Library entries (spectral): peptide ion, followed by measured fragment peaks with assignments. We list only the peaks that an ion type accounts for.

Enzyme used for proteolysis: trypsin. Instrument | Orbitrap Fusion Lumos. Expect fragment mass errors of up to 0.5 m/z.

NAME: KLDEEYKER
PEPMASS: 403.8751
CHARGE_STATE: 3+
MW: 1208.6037
MZ	rel_int	label
136.08	78	Y immonium
175.14	74	y1
225.24	13	b2-NH3
242.16	16	b2
298.11	38	y4^2+
304.19	63	y2
340.15	15	b3-NH3
418.31	81	y6-H2O^2+
427.26	19	y6^2+
432.25	100	y3
469.20	10	b4-NH3
484.68	37	y7^2+
541.40	20	y8^2+
595.25	67	y4
724.33	40	y5
853.40	26	y6
968.40	18	y7
Certainty: 0.99

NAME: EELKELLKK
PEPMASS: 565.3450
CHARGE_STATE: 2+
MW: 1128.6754
MZ	rel_int	label
101.95	4	a1
129.12	100	y1-H2O
147.17	50	y1
231.04	15	a2
241.05	8	b2-H2O
257.12	6	y2-H2O
259.06	26	b2
275.19	22	y2
388.20	6	y3
436.31	28	y7^2+
482.21	5	b4-H2O
484.28	21	y4-NH3
556.41	88	parent-H2O^2+
611.23	15	b5-H2O
629.39	13	b5
630.35	28	y5
724.36	17	b6-H2O
740.41	3	y6-H2O
742.32	13	b6
758.51	25	y6
837.40	13	b7-H2O
854.61	3	y7-NH3
855.41	12	b7
871.57	18	y7
Certainty: 0.99

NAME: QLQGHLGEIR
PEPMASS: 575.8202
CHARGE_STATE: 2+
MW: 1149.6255
MZ	rel_int	label
101.07	6	a1
110.12	10	H immonium
175.17	13	y1
214.20	26	a2
224.15	15	b2-H2O
242.10	12	b2
288.24	38	y2
352.13	6	b3-H2O
353.19	8	b3-NH3
362.72	10	y6^2+
370.18	4	b3
391.16	8	y7^2+
417.24	3	y3
446.49	20	y8-H2O^2+
455.21	7	y8^2+
474.27	36	y4
511.78	8	y9^2+
547.23	18	b5-NH3
567.05	100	parent-H2O^2+
570.26	2	y5-NH3
587.36	33	y5
659.40	2	b6-H2O
660.32	6	b6-NH3
717.37	4	b7-NH3
724.36	16	y6
764.47	3	y7-NH3
781.40	54	y7
782.30	2	y7 iso1
845.32	3	b8-H2O
846.31	8	b8-NH3
863.50	2	b8
891.47	3	y8-H2O
892.42	9	y8-NH3
909.48	39	y8
Certainty: 0.99

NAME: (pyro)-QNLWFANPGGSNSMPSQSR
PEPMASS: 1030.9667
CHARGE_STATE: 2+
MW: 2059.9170
MZ	rel_int	label
119.95	12	F immonium
159.06	100	W immonium
261.98	12	y2
339.17	20	b3
477.26	15	y4
497.26	35	y9^2+ or a4
525.20	84	b4
526.04	23	b4 iso1
574.27	70	y5
575.13	22	y5 iso1
603.24	17	y12^2+
655.24	6	b5-NH3
672.15	16	b5
705.42	9	y6
792.19	13	y7
889.26	4	y8-NH3
906.26	5	y8
1204.41	10	y12
Certainty: 0.99

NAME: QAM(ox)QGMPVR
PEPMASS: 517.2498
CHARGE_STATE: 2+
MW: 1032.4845
MZ	rel_int	label
157.11	55	y1-H2O
172.18	16	a2
175.10	39	y1
182.11	25	b2-H2O
200.04	8	b2
330.09	34	b3-NH3
347.15	21	b3
371.20	100	y3
502.29	22	y4
508.28	66	parent-H2O^2+
515.20	20	b5-NH3
559.28	92	y5
670.27	22	y6-NH3
687.40	70	y6
841.40	13	b8-H2O
Certainty: 0.99

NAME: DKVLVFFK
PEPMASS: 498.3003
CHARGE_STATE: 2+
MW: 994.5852
MZ	rel_int	label
120.13	30	F immonium
129.12	100	y1-H2O
147.08	23	y1
226.18	47	b2-H2O
244.18	38	b2
294.15	46	y2
325.08	12	b3-H2O
343.17	13	b3
441.15	67	y3
540.34	26	y4
555.30	6	b5
653.37	66	y5
684.37	5	b6-H2O
702.43	5	b6
752.39	68	y6
Certainty: 0.99